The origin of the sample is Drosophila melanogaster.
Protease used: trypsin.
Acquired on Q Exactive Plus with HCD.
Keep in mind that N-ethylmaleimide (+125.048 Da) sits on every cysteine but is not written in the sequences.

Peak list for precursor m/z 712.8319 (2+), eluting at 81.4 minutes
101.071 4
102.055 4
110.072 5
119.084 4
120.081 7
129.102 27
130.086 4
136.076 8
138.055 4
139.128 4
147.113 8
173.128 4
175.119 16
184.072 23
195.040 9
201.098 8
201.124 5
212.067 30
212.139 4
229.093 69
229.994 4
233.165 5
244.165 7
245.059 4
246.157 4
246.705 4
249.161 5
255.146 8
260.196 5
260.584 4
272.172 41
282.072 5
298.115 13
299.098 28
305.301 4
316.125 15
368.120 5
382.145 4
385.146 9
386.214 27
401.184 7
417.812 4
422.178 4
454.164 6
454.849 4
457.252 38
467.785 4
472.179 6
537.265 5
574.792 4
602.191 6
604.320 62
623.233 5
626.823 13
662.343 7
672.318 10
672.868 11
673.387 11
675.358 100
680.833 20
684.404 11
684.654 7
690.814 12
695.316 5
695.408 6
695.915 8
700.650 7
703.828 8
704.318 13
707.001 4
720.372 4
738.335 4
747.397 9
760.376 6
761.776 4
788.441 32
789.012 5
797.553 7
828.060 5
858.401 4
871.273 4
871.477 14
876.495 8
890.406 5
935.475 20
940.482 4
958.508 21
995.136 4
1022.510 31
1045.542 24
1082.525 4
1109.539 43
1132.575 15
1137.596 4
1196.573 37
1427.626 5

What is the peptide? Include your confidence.
NNSSSM[Oxidation]IAFANPR
Posterior probability: 99%

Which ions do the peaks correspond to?
120.081 (immonium F), 175.119 (y1), 201.098 (a2), 212.067 (b2-NH3), 229.093 (b2), 255.146 (y2-NH3), 272.172 (y2), 298.115 (b3-H2O), 299.098 (b3-NH3), 316.125 (b3), 385.146 (b4-H2O), 386.214 (y3), 457.252 (y4), 472.179 (b5-H2O), 604.320 (y5), 675.358 (y6), 680.833 (prec-CH4SO²⁺), 703.828 (prec-H2O²⁺), 704.318 (prec-NH3²⁺), 788.441 (y7), 871.477 (y8-CH4SO), 935.475 (y8), 958.508 (y9-CH4SO), 1022.510 (y9), 1045.542 (y10-CH4SO), 1109.539 (y10), 1132.575 (y11-CH4SO), 1196.573 (y11)

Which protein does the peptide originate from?
Uncharacterized protein DmX (Rbcn-3A, Q24593), residues 3061 to 3073.